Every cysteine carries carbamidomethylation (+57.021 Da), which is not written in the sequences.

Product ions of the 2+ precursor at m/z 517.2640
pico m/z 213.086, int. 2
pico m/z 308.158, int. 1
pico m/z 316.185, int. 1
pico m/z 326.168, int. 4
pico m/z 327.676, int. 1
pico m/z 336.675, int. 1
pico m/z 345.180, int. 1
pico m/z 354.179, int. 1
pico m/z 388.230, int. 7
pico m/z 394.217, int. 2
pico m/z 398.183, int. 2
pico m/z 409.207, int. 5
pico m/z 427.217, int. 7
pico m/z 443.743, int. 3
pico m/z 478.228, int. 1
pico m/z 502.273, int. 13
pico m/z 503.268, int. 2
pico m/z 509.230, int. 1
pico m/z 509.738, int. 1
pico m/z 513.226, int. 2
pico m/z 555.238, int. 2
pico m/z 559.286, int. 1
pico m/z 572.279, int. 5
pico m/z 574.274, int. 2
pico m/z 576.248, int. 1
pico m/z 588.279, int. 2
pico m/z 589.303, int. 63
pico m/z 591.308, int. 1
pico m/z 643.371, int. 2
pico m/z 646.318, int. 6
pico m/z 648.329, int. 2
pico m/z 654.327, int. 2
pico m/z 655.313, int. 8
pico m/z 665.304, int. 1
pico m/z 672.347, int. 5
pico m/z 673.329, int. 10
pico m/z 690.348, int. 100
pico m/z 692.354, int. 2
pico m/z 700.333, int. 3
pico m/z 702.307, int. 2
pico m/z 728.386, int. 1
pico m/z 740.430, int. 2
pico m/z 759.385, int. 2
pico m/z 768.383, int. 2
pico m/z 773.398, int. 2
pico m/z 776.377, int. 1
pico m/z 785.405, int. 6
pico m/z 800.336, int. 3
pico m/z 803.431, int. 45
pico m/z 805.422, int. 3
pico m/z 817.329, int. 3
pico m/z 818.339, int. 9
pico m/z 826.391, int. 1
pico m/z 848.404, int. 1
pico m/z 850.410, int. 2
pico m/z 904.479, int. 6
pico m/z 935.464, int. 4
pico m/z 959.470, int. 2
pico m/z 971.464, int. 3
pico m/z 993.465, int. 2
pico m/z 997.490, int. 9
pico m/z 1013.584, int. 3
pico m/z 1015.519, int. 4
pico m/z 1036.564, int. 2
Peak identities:
- 388.230: y3
- 502.273: y4
- 589.303: y5
- 690.348: y6
- 803.431: y7
- 904.479: y8
- 572.279: y5-NH3
- 672.347: y6-H2O
- 673.329: y6-NH3
- 336.675: y6-H2O^2
- 443.743: y8-H2O^2
- 213.086: b2-H2O
- 326.168: b3-H2O
- 427.217: b4-H2O
- 316.185: a3
ID: ETLTSNVNR
Estimated confidence: almost certain
Elemental formula: C41H72N14O17; Theoretical neutral mass: 1032.5200 Da; Explained intensity: 68%; Order taken from the database: V7-R9

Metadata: Proteolysis was carried out with trypsin. Analysis was carried out on timsTOF Pro.